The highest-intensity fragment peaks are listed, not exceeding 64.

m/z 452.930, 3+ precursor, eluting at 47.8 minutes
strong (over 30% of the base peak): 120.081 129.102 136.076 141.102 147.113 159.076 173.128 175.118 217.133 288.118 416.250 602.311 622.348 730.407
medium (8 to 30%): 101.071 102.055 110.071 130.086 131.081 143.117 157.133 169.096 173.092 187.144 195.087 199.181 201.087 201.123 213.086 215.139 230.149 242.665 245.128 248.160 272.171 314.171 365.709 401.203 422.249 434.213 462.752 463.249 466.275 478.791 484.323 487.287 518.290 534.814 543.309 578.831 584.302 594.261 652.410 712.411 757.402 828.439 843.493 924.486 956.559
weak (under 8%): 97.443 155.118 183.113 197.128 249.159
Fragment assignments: y1 +K = 147.113; y2 +T = 248.160; y4 +PA = 416.250; y5 +A = 487.287; y6 +D = 602.311; y7 +K = 730.407; y7^2+ = 365.709; y8 +L = 843.493; y8^2+ = 422.249; y9^2+ +L = 478.791; y10^2+ +E = 543.309; y11^2+ +A = 578.831; y12^2+ +S = 622.348; b2 +LS = 201.123; b4 +AE = 401.203; y1-H2O = 129.102; y1-NH3 = 130.086; y2-H2O = 230.149; y6-H2O = 584.302; b2-H2O = 183.113; b9-NH3^2+ = 462.752; a2 = 173.128; internal SAE = 288.118; internal AEL = 314.171; immonium E = 102.055; b9-NH3^2+ isotope = 463.249
First choice: LSAELLKDAPATK
How sure: confident
Molecular formula: C60H105N15O20
Calculated monoisotopic mass: 1355.7660 Da
Intensity explained: 49%
Bond coverage: 11 of 12
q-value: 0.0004
Source protein: Coilin (Coil, Q5SU73)
Location: 272-284
Organism: Mus musculus
Measured neutral mass: 1355.768 Da

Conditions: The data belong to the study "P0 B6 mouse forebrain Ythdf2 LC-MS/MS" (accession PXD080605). The sample comes from Mus musculus. Proteolytic enzyme: trypsin. The peptide ions were fragmented by HCD; the mass spectrometer was Q Exactive Plus.